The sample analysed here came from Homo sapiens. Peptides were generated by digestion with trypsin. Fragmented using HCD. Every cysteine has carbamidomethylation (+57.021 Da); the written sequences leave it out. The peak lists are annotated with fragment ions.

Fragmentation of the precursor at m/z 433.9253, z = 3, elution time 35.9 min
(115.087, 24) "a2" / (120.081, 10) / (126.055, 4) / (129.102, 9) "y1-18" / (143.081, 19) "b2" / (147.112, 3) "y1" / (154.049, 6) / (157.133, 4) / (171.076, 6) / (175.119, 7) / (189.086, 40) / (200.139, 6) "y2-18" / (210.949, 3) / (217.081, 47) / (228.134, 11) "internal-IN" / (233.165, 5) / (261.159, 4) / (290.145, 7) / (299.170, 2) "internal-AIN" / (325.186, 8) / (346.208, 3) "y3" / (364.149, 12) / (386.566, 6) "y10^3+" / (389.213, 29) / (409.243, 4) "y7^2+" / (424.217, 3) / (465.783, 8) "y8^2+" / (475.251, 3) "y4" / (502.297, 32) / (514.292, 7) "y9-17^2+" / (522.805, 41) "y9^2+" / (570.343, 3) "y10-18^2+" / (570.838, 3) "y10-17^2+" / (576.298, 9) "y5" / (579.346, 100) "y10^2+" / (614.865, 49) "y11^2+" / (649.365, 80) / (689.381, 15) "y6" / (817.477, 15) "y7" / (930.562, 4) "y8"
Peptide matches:
1. AAINIKLTEQAK (99%)
Modifications: none | Monoisotopic mass: 1298.7558 Da | Error: -1.3 ppm | Backbone bonds with an ion: 10 of 11 | Species: Homo sapiens | Order not fixed by the main ion series: Q10-A11